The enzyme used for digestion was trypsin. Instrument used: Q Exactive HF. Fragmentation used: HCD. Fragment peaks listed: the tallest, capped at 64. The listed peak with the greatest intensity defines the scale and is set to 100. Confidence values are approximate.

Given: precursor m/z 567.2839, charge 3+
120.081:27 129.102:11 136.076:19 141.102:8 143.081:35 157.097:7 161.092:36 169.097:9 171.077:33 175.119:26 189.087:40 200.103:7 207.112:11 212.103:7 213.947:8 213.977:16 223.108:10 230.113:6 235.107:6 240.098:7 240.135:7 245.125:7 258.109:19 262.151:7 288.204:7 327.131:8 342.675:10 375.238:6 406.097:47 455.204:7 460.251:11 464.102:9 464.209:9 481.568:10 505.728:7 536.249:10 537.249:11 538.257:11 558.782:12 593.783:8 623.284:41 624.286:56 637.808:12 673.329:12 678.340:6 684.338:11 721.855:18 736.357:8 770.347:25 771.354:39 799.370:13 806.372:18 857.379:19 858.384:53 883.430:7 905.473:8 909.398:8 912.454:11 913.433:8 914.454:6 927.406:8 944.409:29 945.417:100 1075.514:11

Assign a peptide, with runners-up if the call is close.
VGTPAAQYLDSHGVER
Reliability: secure

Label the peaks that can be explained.
y1: 175.119
y4: 460.251
y6: 684.338
y6^2+: 342.675
y7: 799.370
y8: 912.454
y9: 1075.514
y9^2+: 538.257
y11^2+: 637.808
y12^2+: 673.329
y13^2+: 721.855
b2: 157.097
y10-NH3^2+: 593.783
b3-H2O: 240.135
a2: 129.102
imm Y: 136.076